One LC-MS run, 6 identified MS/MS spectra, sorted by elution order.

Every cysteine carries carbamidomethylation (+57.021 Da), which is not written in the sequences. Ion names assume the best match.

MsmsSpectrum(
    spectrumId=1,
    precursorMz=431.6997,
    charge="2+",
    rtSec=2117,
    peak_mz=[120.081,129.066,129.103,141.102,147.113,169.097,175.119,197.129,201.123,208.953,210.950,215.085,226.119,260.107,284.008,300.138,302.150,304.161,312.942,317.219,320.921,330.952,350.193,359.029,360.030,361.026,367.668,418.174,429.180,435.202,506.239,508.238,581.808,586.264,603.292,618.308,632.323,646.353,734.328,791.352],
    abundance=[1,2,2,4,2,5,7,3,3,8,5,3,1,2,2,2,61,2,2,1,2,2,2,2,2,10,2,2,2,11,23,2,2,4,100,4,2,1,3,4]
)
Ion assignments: 175.12 y1 +R | 304.16 y2 +E | 435.20 y3 +M | 506.24 y4 +A | 603.29 y5 +P | 302.15 y5^2 | 734.33 y6 +M | 367.67 y6^2 | 791.35 y7 +G | 129.07 b2 +AG | 260.11 b3 +M | 418.17 y3-NH3 | 586.26 y5-NH3 | 141.10 internal PA-CO | 169.10 internal PA | 300.14 internal MPA | 429.18 internal PAME
Assignment: AGMPAMER [99%]
Elemental formula: C34H59N11O11S2; Monoisotopic mass: 861.3837 Da; Matched intensity: 78%; Order taken from the database: none

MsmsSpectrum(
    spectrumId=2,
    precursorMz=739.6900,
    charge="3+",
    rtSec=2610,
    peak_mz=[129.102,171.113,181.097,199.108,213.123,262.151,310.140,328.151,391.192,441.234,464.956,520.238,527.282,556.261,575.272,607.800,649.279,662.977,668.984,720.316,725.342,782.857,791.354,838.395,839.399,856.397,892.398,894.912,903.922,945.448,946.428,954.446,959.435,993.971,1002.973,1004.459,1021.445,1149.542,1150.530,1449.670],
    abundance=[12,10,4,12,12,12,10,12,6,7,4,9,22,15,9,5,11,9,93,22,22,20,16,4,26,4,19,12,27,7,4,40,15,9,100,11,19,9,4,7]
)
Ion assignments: 262.15 y2 +SR | 391.19 y3 +E | 520.24 y4 +E | 649.28 y5 +E | 720.32 y6 +A | 791.35 y7 +A | 892.40 y8 +T | 1021.45 y9 +E | 1149.54 y10 +K | 575.27 y10^2 | 1449.67 y14 | 725.34 y14^2 | 782.86 y15^2 +D | 839.40 y16^2 +L | 903.92 y17^2 +E | 954.45 y18^2 +T | 1002.97 y19^2 +P | 668.98 y19^3 | 213.12 b2 +(+42.01)-AV | 894.91 y17-H2O^2 | 945.45 y18-H2O^2 | 993.97 y19-H2O^2 | 171.11 internal PT-CO | 181.10 internal PT-H2O | 199.11 internal PT | 310.14 internal PTE-H2O | 328.15 internal PTE | 441.23 internal PTEL | 556.26 internal PTELD
Assignment: (+42.01)-AVPTELDGGSVKETAAEEESR [99%]
Elemental formula: C91H149N25O39; Monoisotopic mass: 2216.0445 Da; Matched intensity: 86%; Order taken from the database: A1-V2, G8-V11, S20-R21

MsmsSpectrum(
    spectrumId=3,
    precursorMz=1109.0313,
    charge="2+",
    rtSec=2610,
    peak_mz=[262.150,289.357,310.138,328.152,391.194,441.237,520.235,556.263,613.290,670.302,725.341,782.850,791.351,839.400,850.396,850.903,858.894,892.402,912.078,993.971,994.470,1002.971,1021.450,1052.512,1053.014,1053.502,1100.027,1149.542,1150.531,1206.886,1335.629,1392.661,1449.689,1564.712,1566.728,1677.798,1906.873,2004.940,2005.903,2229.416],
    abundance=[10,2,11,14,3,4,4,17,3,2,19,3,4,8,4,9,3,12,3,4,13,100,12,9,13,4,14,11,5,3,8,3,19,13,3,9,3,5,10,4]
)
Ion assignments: 262.15 y2 +SR | 391.19 y3 +E | 520.24 y4 +E | 791.35 y7 +AAE | 892.40 y8 +T | 1021.45 y9 +E | 1149.54 y10 +K | 1335.63 y12 +SV | 1392.66 y13 +G | 1449.69 y14 +G | 725.34 y14^2 | 1564.71 y15 +D | 782.85 y15^2 | 1677.80 y16 +L | 839.40 y16^2 | 2004.94 y19 +PTE | 1002.97 y19^2 | 1052.51 y20^2 +V | 993.97 y19-H2O^2 | 994.47 y19-NH3^2 | 1100.03 precursor-H2O^2 | 310.14 internal PTE-H2O | 328.15 internal PTE | 441.24 internal PTEL | 556.26 internal PTELD | 1053.01 y20^2 isotope
Assignment: (+42.01)-AVPTELDGGSVKETAAEEESR [99%]
Elemental formula: C91H149N25O39; Monoisotopic mass: 2216.0445 Da; Matched intensity: 86%; Order taken from the database: P3-E5, S10-V11, A15-E17, S20-R21

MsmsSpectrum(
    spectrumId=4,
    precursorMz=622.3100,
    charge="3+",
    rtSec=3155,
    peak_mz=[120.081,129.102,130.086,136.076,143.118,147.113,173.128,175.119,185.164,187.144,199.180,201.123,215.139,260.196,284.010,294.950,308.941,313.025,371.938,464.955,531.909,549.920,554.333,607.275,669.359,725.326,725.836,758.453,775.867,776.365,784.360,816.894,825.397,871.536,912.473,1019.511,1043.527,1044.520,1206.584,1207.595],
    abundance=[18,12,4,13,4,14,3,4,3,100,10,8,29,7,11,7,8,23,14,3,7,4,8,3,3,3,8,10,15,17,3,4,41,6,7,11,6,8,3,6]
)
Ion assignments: 147.11 y1 +K | 260.20 y2 +I | 554.33 y4 +FF | 669.36 y5 +D | 912.47 y7 +KD | 1043.53 y8 +M | 1206.58 y9 +Y | 775.87 y12^2 +TNE | 825.40 y13^2 +V | 215.14 b2 +TI | 129.10 y1-H2O | 130.09 y1-NH3 | 816.89 y13-NH3^2 | 187.14 a2 | 173.13 internal VT-CO | 201.12 internal VT | 120.08 imm F | 136.08 imm Y | 776.37 y12^2 isotope | 1207.60 y9 isotope
Assignment: TIVTNEYMKDDFFIK with an M+1 precursor [85%]; alternatively TIVTN(+0.98)EYMKDDFFIK [5%]
Elemental formula: C86H130N18O26S; Monoisotopic mass: 1862.9124 Da; Matched intensity: 68%; Order taken from the database: T1-I2, T4-E6, K9-D10

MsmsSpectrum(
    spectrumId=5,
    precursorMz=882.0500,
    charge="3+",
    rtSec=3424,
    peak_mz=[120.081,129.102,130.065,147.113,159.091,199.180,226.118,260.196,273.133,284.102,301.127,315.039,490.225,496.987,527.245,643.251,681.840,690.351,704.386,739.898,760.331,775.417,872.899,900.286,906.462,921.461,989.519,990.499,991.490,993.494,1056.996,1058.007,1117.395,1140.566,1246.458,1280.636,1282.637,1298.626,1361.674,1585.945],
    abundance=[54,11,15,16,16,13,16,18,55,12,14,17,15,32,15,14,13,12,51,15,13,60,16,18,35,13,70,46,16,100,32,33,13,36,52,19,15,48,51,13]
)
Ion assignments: 147.11 y1 +K | 260.20 y2 +L | 704.39 y6 | 775.42 y7 +A | 906.46 y8 +M | 993.49 y9 +S | 1140.57 y10 +F | 1298.63 y12 +GT | 301.13 b2 +NW | 1117.40 b9 | 1246.46 b10 +E | 129.10 y1-H2O | 1280.64 y12-H2O | 690.35 y13-H2O^2 | 284.10 b2-NH3 | 900.29 b7-NH3 | 273.13 a2 | 120.08 imm F | 159.09 imm W
Assignment: NWDQEDEAEEVGTFSMASEEVLK with an M+1 precursor [85%]; alternatively NWDQ(+0.98)EDEAEEVGTFSMASEEVLK [5%]
Elemental formula: C112H167N27O45S; Monoisotopic mass: 2642.1330 Da; Matched intensity: 57%; Order taken from the database: N1-W2, D3-E9, G12-T13, S18-V21

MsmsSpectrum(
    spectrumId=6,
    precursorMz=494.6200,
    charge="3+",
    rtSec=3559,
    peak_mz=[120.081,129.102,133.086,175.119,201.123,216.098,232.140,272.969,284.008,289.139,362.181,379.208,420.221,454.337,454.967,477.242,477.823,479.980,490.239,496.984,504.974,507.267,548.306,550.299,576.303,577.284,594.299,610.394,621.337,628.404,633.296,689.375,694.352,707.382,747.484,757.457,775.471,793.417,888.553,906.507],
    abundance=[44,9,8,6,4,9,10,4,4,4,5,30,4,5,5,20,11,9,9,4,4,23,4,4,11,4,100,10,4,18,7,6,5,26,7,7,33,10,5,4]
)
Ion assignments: 175.12 y1 +R | 232.14 y2 +G | 379.21 y3 +F | 507.27 y4 +Q | 594.30 y5 +S | 707.38 y6 +L | 454.34 b4 | 628.40 b6 +SS | 775.47 b7 +F | 888.55 b8 +L | 362.18 y3-NH3 | 490.24 y4-NH3 | 289.14 y5-NH3^2 | 689.38 y6-H2O | 610.39 b6-H2O | 757.46 b7-H2O | 201.12 internal LS | 216.10 internal SQ | 120.08 imm F
Assignment: KVLLSSFLSQFGR [99%]
Elemental formula: C69H112N18O18; Monoisotopic mass: 1480.8402 Da; Matched intensity: 71%; Order taken from the database: K1-L4

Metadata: Organism of origin: Homo sapiens. Protease for the digest: trypsin. Fragmentation type: HCD.